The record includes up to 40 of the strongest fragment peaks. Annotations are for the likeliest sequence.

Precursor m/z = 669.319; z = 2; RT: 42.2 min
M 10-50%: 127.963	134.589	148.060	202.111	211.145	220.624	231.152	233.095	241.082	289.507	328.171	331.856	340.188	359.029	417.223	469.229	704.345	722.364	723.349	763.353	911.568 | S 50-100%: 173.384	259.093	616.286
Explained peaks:
y5 616.286
y2-H2O 259.093
PLE internal 340.188
y1 148.060
PLEE internal 469.229
b7 722.364
b7-H2O 704.345
y6 763.353
b4 417.223
b3-H2O 328.171
b2 233.095
PL internal 211.145
Leading candidate: MTLASAFPLEEE
Conf.: 90%
Modifications: none
Monoisotopic mass: 1336.6221 Da
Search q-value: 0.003
Neutral mass: 1336.623 Da
Cleavage: one end was not made by the enzyme
Order not fixed by the main ion series: M1-T2, L3-A4, S5-A6, P8-E11

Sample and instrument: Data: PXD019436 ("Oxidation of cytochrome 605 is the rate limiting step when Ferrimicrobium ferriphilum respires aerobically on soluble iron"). Species of origin: Ferrimicrobium acidiphilum DSM 19497. Sample conditions: strain: DSM 19497; material: cells. Proteins were cut into peptides with trypsin. Fragmentation: HCD; instrument: Orbitrap Fusion.